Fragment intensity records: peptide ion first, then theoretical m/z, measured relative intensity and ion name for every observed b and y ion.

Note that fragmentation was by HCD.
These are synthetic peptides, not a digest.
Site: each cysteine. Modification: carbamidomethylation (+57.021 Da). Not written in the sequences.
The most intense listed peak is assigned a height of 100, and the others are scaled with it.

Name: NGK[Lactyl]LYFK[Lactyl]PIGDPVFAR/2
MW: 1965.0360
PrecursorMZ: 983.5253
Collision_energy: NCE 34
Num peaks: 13
172.072 4 b2+
175.119 20 y1+
246.156 3 y2+
372.188 68 b3+
485.272 9 b4+
589.346 100 y5+
648.335 3 b5+
761.394 8 y7+
971.531 82 y9+
1171.647 27 y10+
1318.715 32 y11+
1481.779 28 y12+
1594.863 12 y13+

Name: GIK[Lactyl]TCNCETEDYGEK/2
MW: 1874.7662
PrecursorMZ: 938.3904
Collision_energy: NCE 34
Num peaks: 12
147.113 26 y1+
171.113 22 b2+
276.155 10 y2+
333.177 58 y3+
371.229 72 b3+
472.277 15 b4+
496.240 100 y4+
611.267 57 y5+
633.260 6 b10++
740.310 33 y6+
841.357 60 y7+
970.400 28 y8+

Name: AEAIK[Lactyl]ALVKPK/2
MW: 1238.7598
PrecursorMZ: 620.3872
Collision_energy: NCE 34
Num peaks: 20
147.113 31 y1+
201.087 91 b2+
244.166 77 y2+
272.124 100 b3+
372.261 45 y3+
385.208 9 b4+
428.287 20 y7++
471.329 15 y4+
484.829 18 y8++
520.347 26 y9++
584.413 25 y5+
584.869 6 y10++
585.324 9 b5+
655.450 69 y6+
656.361 11 b6+
769.445 6 b7+
855.566 83 y7+
868.514 5 b8+
968.650 26 y8+
1039.687 31 y9+

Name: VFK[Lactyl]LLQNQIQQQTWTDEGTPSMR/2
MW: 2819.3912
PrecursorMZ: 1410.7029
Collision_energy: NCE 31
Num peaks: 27
175.119 19 y1+
247.144 4 b2+
306.159 3 y2+
393.191 5 y3+
447.260 65 b3+
490.244 100 y4+
560.344 42 b4+
591.292 10 y5+
648.313 24 y6+
673.428 9 b5+
777.356 18 y7+
801.487 10 b6+
892.383 14 y8+
915.530 11 b7+
993.431 31 y9+
1043.588 17 b8+
1074.492 3 y18++
1156.672 10 b9+
1179.510 24 y10+
1187.576 2 y20++
1280.558 22 y11+
1284.731 4 b10+
1408.616 4 y12+
1536.675 8 y13+
1664.733 8 y14+
1777.817 4 y15+
1905.876 2 y16+

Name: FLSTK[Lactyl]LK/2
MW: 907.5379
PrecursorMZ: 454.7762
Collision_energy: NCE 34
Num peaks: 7
147.113 19 y1+
260.197 19 y2+
261.160 12 b2+
460.313 16 y3+
561.361 14 y4+
648.393 100 y5+
761.477 23 y6+

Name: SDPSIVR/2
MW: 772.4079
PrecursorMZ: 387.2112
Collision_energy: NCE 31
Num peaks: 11
175.119 23 y1+
203.066 18 b2+
274.187 5 y2+
286.182 77 y5++
300.119 1 b3+
343.695 1 y6++
387.271 100 y3+
474.303 35 y4+
500.235 1 b5+
571.356 64 y5+
686.383 1 y6+